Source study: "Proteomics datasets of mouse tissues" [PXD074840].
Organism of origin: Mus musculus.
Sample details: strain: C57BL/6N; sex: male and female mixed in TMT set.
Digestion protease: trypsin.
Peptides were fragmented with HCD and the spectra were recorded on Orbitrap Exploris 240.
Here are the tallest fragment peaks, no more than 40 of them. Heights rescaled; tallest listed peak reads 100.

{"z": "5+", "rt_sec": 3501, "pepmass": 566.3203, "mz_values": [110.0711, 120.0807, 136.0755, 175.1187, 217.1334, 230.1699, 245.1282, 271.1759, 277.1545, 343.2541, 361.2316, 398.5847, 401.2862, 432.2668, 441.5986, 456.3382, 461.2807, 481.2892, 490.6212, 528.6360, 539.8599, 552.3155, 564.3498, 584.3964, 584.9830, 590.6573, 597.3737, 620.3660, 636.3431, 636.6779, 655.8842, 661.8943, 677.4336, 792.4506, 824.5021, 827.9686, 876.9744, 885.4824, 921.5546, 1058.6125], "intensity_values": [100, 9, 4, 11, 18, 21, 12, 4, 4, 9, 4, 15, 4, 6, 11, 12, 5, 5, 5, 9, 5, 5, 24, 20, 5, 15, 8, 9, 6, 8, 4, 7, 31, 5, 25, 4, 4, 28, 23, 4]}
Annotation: 175.1187 -> y1 +R; 401.2862 -> y3 +II; 564.3498 -> y4 +Y; 677.4336 -> y5 +I; 824.5021 -> y6 +F; 921.5546 -> y7 +P; 461.2807 -> y7++; 1058.6125 -> y8 +H; 343.2541 -> b1 +(tmt)-I; 456.3382 -> b2 +L; 584.3964 -> b3 +Q; 361.2316 -> b4++ +H; 539.8599 -> b5++ +K(tmt); 597.3737 -> b6++ +D; 398.5847 -> b6+++; 661.8943 -> b7++ +E; 441.5986 -> b7+++; 490.6212 -> b8+++ +F; 792.4506 -> b9++ +N; 528.6360 -> b9+++; 827.9686 -> b10++ +A; 552.3155 -> b10+++; 885.4824 -> b11++ +D; 590.6573 -> b11+++; 636.3431 -> b12+++ +H; 271.1759 -> y2-NH3; 876.9744 -> b11-NH3++; 217.1334 -> int PF-CO; 245.1282 -> int PF; 277.1545 -> int IY; 110.0711 -> imm. H; 120.0807 -> imm. F; 136.0755 -> imm. Y; 230.1699 -> whole tag; 636.6779 -> b12+++ iso1
Proposed sequence: (tmt)-ILQHK(tmt)DEFNADHPFIYIIR (prob. 99%)
Mods: a TMT 6/10/11-plex tag on the N-terminus and a TMT 6/10/11-plex tag on K5 | Formula: C127[13C]8H205N31[15N]2O33 | Mass error: +2.3 ppm | Matched intensity: 95% | Bonds covered: 17 of 18 | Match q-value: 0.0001 | Organism: Mus musculus